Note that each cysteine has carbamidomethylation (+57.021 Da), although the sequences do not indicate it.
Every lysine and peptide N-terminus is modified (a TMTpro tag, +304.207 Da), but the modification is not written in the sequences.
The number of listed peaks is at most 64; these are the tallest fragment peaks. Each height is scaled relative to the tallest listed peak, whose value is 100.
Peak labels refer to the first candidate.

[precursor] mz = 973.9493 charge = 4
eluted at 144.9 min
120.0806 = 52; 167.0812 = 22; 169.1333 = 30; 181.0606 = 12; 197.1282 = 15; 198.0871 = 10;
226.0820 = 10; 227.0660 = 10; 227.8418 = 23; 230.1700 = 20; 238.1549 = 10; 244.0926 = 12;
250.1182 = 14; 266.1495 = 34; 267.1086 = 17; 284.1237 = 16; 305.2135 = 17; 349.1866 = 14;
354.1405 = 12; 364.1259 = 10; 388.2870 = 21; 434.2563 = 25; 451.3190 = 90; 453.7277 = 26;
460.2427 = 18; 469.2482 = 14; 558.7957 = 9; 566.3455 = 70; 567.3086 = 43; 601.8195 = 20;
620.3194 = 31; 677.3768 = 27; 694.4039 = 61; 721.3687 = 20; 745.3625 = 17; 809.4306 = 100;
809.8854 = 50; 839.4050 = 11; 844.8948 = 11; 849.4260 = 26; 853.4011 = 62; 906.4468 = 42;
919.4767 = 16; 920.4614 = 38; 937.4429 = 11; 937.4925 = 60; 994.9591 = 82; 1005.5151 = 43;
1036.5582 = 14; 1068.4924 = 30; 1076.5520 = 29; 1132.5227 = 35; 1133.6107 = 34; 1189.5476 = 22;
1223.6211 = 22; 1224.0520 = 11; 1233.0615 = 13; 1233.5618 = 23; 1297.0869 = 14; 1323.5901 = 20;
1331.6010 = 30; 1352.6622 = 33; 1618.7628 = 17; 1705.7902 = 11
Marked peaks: 451.32 [y1 +K], 566.35 [y2 +D], 694.40 [y3 +Q], 809.43 [y4 +D], 937.49 [y5 +Q], 469.25 [y5^2], 1036.56 [y6 +V], 1133.61 [y7 +P], 567.31 [y7^2], 434.26 [b1 +E], 620.32 [b3 +GE], 721.37 [b4 +T], 849.43 [b5 +Q], 906.45 [b6 +G], 1005.52 [b7 +V], 1076.55 [b8 +A], 1223.62 [b9 +F], 1352.66 [b10 +E], 745.36 [b11^2 +H], 1618.76 [b12 +E], 809.89 [b12^2], 1705.79 [b13 +S], 853.40 [b13^2], 937.44 [b15^2 +PA], 994.96 [b16^2 +D], 1068.49 [b17^2 +F], 1132.52 [b18^2 +Q], 1189.55 [b19^2 +N], 1233.06 [b20^2 +S], 1297.09 [b21^2 +Q], 677.38 [y3-NH3], 919.48 [y5-H2O], 920.46 [y5-NH3], 460.24 [y5-H2O^2], 558.80 [y7-NH3^2], 601.82 [y8-H3PO4^2], 844.89 [b13-NH3^2], 1224.05 [b20-H2O^2], 1331.60 [b22-H3PO4^2], 169.13 [internal-PV-CO], 197.13 [internal-PV], 244.09 [internal-QD], 267.11 [internal-EH], 284.12 [internal-PAD], 354.14 [internal-HES], 364.13 [internal-S(+79.97)PV], 120.08 [immonium F], 305.21 [intact tag], 1233.56 [b20^2 M+1]
Candidate: EGETQGVAFEHESPADFQNSQS(+79.97)PVQDQDK
Match probability: 99%
Chemical formula: C150[13C]14H249N40[15N]4O63P
Share of listed intensity explained: 85%
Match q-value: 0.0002
Protein: RNA-binding protein 6 (RBM6, P78332)
Protein positions: 341-369
Neutral mass: 3891.768 Da

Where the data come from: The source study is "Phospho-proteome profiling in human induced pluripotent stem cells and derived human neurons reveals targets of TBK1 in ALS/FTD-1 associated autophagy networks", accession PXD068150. The sample under study is from Homo sapiens. Sample conditions: method: TMTpro 18-plex, Orbitrap HCD MS2. Digestion protease: trypsin. Fragmentation used: HCD.